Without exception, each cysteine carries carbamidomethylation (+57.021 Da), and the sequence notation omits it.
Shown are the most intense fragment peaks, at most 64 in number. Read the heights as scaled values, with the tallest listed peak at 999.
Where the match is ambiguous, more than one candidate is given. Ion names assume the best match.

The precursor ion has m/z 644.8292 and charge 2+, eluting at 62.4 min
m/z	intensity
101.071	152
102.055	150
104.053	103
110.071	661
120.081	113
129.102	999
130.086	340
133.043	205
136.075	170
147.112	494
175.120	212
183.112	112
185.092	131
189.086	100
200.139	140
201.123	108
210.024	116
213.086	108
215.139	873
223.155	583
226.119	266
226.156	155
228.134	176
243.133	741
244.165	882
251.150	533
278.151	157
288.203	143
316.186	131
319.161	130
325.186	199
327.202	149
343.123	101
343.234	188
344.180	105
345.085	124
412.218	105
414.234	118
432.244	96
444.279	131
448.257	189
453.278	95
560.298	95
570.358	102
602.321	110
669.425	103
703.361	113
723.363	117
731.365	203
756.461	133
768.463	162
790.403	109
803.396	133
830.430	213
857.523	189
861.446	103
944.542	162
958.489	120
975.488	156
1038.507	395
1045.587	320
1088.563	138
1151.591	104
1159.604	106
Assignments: 102.055 immonium E, 110.071 immonium H, 129.102 y1-H2O, 130.086 y1-NH3, 136.075 immonium Y, 147.112 y1, 223.155 a2, 251.150 b2, 319.161 y3, 414.234 y4-H2O, 432.244 y4, 560.298 y6, 723.363 y7, 1038.507 y10, 1151.591 y11
Putative IDs:
1. HLSVEYGALGDK [almost certain]
PTMs: none | Chemical formula: C57H89N15O19 | Calculated mass: 1287.6459 Da | Mass error: -1.6 ppm | Matched intensity: 35% | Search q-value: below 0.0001 | Protein match: PX domain-containing protein (DPMN_036168, A0A9D4MB20) | Position in protein: 299-310 | Precursor neutral mass: 1287.644 Da | Order not fixed by the main ion series: S3-E5, G7-A8, G10-D11
Another precursor seems to contribute: IETSTSVQVVPK/2 at m/z 644.36, with 243.133 b2, 244.165 y2, 343.234 y3, 344.180 b3, 570.358 y5, 669.425 y6, 756.461 y7, 944.542 y9, 1045.587 y10

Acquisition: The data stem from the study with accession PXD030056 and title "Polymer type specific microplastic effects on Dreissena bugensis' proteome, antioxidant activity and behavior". The specimen is from Dreissena rostriformis bugensis. Conditions of this sample: material: digestive gland. Proteolysis: trypsin. Measurements were performed with Q Exactive HF-X as the instrument.